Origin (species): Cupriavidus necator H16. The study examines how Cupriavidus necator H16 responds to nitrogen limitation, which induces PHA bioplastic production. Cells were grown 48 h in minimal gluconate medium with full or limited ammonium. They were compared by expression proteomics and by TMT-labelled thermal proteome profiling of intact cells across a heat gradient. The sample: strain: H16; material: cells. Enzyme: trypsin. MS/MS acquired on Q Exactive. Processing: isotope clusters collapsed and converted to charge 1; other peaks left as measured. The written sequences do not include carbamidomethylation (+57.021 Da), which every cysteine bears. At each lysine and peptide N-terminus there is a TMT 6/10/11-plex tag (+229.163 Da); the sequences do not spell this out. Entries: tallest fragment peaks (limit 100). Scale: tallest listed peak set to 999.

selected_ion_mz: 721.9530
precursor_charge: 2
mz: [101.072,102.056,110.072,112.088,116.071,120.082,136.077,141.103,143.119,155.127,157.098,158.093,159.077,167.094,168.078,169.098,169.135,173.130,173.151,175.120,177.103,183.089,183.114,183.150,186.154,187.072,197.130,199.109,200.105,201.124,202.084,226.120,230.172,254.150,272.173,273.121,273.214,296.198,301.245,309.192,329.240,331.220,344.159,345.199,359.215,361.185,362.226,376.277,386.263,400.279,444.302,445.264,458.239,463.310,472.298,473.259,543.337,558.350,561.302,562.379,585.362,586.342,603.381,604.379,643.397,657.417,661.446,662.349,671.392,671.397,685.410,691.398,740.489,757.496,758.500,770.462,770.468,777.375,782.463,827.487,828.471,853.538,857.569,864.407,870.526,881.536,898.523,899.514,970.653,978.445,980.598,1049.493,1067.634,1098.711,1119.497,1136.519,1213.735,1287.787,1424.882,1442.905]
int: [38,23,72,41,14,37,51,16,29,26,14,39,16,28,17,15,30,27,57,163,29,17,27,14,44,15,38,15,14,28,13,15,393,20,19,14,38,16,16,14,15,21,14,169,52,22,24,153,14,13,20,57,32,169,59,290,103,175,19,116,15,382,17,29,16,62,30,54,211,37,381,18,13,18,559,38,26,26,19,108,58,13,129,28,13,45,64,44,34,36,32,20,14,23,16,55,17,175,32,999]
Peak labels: 101.07 = imm Q; 169.14 = int(VP-CO); 197.13 = int(VP); 230.17 = intact tag; 296.20 = int(VPV); 345.20 = b1; 376.28 = y1; 445.26 = a2; 463.31 = y2; 473.26 = b2; 558.35 = a3; 562.38 = y3; 586.34 = b3; 657.42 = a4; 661.45 = y4; 685.41 = b4; 740.49 = y5-H2O; 758.50 = y5; 782.46 = b5; 853.54 = a6; 857.57 = y6; 881.54 = b6; 970.65 = y7; 980.60 = b7; 1067.63 = b8; 1098.71 = y8; 1442.91 = precursor
Possible sequences:
  DQIVPVVSK: 0.99
Chemical formula: C60[13C]8H117N13[15N]2O18 | Calculated mass: 1441.8910 Da | Explained intensity: 63% | Bonds covered: 8 of 8 | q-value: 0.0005 | Neutral mass: 1441.891 Da | Residues whose order the peaks leave open: none